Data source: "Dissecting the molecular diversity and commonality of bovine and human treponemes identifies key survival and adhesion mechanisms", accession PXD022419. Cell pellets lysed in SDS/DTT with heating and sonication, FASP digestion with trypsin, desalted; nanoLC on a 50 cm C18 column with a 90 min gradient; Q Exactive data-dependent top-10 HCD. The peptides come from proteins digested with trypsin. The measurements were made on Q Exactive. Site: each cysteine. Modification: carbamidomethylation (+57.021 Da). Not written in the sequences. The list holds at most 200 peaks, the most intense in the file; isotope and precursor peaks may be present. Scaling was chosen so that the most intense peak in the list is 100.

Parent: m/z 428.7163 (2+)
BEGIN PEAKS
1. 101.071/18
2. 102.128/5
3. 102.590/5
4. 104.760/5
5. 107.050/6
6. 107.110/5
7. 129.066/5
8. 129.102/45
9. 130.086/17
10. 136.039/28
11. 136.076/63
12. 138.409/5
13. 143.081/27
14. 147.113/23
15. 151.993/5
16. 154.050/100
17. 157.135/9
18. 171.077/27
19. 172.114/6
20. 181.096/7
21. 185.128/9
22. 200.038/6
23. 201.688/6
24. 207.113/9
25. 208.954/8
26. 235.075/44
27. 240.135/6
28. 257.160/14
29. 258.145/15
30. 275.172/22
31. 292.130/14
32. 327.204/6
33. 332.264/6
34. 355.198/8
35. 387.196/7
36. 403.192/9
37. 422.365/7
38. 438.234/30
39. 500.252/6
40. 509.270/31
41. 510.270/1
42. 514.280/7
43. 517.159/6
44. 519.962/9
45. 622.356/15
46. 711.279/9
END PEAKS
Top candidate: SM(+15.99)IAYQK (confidence 99%)
Modifications: oxidation on M2; Calculated mass: 855.4160 Da; Precursor mass error: +2.3 ppm; Intensity explained: 52%; Backbone bonds with an ion: 5 of 6; Measured neutral mass: 855.418 Da
Ion assignments: 136.076 (imm(Y)) | 129.102 (y1-H2O) | 235.075 (b2) | 509.270 (y4) | 438.234 (y3) | 171.077 (b2-CH4SO) | 147.113 (y1) | 275.172 (y2) | 101.071 (imm(Q)) | 130.086 (y1-NH3) | 622.356 (y5) | 258.145 (y2-NH3) | 257.160 (y2-H2O) | 355.198 (b4-CH4SO) | 510.270 (y4 13C)